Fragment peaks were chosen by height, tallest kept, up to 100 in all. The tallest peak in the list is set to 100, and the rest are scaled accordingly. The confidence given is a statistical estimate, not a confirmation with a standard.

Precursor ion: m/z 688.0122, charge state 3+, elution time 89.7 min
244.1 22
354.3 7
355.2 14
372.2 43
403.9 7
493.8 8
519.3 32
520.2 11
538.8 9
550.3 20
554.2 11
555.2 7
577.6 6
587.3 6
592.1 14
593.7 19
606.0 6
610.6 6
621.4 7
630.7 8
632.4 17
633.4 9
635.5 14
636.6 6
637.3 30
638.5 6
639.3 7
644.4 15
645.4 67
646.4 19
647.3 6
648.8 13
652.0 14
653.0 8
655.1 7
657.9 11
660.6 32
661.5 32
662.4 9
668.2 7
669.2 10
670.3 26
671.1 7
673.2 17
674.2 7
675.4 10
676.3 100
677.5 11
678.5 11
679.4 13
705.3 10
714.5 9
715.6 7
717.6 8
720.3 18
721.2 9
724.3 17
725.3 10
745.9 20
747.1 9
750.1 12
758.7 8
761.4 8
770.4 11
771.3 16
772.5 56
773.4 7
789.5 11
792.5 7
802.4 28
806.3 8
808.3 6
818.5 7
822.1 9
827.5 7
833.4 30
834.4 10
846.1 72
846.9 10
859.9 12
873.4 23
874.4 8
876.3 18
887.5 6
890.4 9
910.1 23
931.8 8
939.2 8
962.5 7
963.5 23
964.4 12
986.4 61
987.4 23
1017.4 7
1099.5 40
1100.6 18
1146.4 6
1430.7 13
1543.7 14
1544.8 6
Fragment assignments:
244.1  y(2)
372.2  y(3)
519.3  y(4)
632.4  y(5)
761.4  y(6)
876.3  y(7)
963.5  y(8)
538.8  y(9)++
630.7  y(11)++
673.2  b(6)
802.4  b(7)
873.4  b(8)
986.4  b(9)
493.8  b(9)++
1099.5  b(10)
550.3  b(10)++
593.7  b(11)++
1430.7  b(13)
1543.7  b(14)
772.5  b(14)++
846.1  b(15)++
910.1  b(16)++
354.3  y(3)-H2O
355.2  y(3)-NH3
520.2  y(4) isotope
633.4  y(5) isotope
674.2  b(6) isotope
874.4  b(8) isotope
964.4  y(8) isotope
987.4  b(9) isotope
1100.6  b(10) isotope
1544.8  b(14) isotope
ID: VTDEDIEALLSDEIFQPK [0.99]
Chemical formula: C91H144N20O34 | Calculated monoisotopic mass: 2061.0154 Da | Explained intensity: 43% | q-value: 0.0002 | Precursor neutral mass: 2061.015 Da | Order not shown by the fragments: V1-I6, P17-K18

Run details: The protease used was trypsin. Fragmented by CID. Fragment masses are of low resolution, good to about 0.5 m/z.